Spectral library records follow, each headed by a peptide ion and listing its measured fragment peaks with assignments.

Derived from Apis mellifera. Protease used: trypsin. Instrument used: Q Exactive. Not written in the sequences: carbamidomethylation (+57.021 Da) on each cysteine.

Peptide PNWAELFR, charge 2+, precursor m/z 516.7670
115.087 = 34; 120.081 = 64 "imm F"; 125.071 = 43; 130.065 = 65; 132.081 = 27; 158.093 = 49 "y1-NH3"; 167.081 = 187; 175.119 = 194 "y1"; 184.108 = 139 "a2"; 190.097 = 32;
195.076 = 43 "b2-NH3"; 201.087 = 31 "int. AE"; 212.103 = 501 "b2"; 230.129 = 28 "int. WA-CO"; 258.124 = 37 "int. WA"; 273.133 = 54 "int. NW-CO"; 284.103 = 25; 295.140 = 39; 301.129 = 39 "int. NW"; 305.161 = 113 "y2-NH3";
314.171 = 40 "int. AEL"; 317.176 = 109; 322.187 = 83 "y2"; 353.159 = 34; 372.166 = 29 "int. NWA"; 381.155 = 123 "b3-NH3"; 387.165 = 83 "int. WAE"; 398.181 = 44 "b3"; 418.245 = 71 "y3-NH3"; 424.196 = 36;
435.271 = 300 "y3"; 501.208 = 32 "int. NWAE"; 546.302 = 40 "y4-H2O"; 564.314 = 399 "y4"; 635.350 = 732 "y5"; 804.399 = 55 "y6-NH3"; 821.429 = 974 "y6"; 831.414 = 35; 918.445 = 238 "y7-NH3"; 935.472 = 999 "y7"
Conf.: confident